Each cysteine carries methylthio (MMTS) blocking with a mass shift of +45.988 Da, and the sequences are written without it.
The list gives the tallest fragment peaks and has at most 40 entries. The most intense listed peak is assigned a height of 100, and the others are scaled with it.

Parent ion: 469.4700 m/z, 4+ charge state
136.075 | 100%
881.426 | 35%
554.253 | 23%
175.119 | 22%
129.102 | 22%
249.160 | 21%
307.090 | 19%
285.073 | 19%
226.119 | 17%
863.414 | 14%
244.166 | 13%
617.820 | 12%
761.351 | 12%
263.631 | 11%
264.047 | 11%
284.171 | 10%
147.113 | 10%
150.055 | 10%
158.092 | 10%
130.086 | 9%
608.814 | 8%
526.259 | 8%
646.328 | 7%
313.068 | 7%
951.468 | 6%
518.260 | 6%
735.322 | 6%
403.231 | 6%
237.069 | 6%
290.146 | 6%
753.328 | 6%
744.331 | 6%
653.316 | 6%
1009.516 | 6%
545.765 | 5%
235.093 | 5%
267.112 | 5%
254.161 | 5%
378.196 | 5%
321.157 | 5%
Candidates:
- YLCNTPQKPNDRDHK 90%
Modified residues: only the fixed ones; Bonds covered: 5 of 14; Protein: Long-chain fatty acid transport protein 2 (Slc27a2, O35488); Position in protein: 318-332; Measured neutral mass: 1873.851 Da; Order not fixed by the main ion series: Y1-T5, P6-Q7, P9-D13
Fragment annotation:
  147.11 y1+ +K
  284.17 y2+ +H
  881.43 y7+
  1009.52 y8+ +K
  617.82 y10++ +PQ
  129.10 y1-H2O+
  130.09 y1-NH3+
  863.41 y7-H2O+
  608.81 y10-H2O++
  249.16 a2+
  226.12 int PQ
  264.05 int CN
  136.08 imm Y

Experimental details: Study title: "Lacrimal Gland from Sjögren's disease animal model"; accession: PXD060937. The sample derives from Mus musculus. Experimental condition: material: lacrimal gland; strain: BALB/c; health: healthy control; time: 38 weeks of age; extract: urea lysate, S-Trap tryptic digest. Digest: trypsin. Fragmentation was carried out by HCD, with Orbitrap Fusion ETD as the instrument.